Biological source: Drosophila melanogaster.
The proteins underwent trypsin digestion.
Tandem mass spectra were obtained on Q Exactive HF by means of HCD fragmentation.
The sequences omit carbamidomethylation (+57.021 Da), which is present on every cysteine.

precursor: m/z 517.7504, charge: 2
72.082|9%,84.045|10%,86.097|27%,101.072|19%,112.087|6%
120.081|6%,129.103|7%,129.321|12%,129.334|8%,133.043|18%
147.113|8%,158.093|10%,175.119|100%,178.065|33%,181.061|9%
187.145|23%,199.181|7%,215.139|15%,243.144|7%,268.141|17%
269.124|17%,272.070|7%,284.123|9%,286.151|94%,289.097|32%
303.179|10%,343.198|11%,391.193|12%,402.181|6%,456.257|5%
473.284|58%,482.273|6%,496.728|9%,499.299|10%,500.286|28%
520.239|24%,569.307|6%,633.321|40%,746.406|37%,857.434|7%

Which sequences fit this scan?
1) CQILESER, probability 99%

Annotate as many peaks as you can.
y1: 175.119
y3: 391.193
y4: 520.239
y5: 633.321
y6: 746.406
b2: 289.097
b3: 402.181
y1-NH3: 158.093
y2-H2O: 286.151
y7-NH3: 857.434
b2-NH3: 272.070
a1: 133.043
imm E-H2O: 84.045
imm L/I: 86.097
imm Q: 101.072
imm R-NH3: 112.087

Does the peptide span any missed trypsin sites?
No missed cleavages.